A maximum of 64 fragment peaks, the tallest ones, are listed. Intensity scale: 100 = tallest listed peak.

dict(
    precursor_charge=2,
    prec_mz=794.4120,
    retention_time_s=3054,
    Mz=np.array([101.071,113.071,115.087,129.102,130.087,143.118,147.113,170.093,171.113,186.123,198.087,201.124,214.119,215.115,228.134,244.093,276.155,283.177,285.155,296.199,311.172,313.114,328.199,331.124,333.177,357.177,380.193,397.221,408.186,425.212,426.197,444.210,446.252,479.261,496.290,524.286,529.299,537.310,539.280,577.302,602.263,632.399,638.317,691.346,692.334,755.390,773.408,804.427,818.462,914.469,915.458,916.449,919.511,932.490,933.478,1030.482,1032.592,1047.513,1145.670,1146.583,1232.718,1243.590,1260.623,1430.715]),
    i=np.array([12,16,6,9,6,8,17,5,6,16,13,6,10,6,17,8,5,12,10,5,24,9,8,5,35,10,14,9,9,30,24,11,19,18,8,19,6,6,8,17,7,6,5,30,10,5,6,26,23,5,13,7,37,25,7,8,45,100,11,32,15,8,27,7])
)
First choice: R[Deamidated]GLNVDQLNMLGEK
Posterior probability: 0.90
Runners-up: nothing close
Elemental formula: C66H114N20O23S | Calculated monoisotopic mass: 1586.8086 Da | Precursor mass error: +0.5 ppm | Backbone bonds with an ion: 11 of 13 | Taxon: Homo sapiens | Neutral mass: 1586.809 Da | Order not shown by the fragments: R1-G2, M10-L11
Annotated peaks: immonium Q 101.071; y1-H2O+ 129.102; y1-NH3+ 130.087; internal-GL-CO 143.118; y1+ 147.113; internal-GL 171.113; internal-NV-CO 186.123; b2-NH3+ 198.087; internal-NV 214.119; b2+ 215.115; internal-LN 228.134; internal-DQ 244.093; y2+ 276.155; internal-GLN 285.155; b3-NH3+ 311.172; b3+ 328.199; y3+ 333.177; internal-DQL 357.177; b4-NH3+ 425.212; b5-NH3+ 524.286; y5+ 577.302; y6+ 691.346; y7+ 804.427; y8-H2O+ 914.469; y8-NH3+ 915.458; y8+ 932.490; y9-NH3+ 1030.482; y9+ 1047.513; y10+ 1146.583; y11-NH3+ 1243.590; y11+ 1260.623

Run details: Cleaved with trypsin. Mass spectrometer: Q Exactive. Fragmentation method: HCD.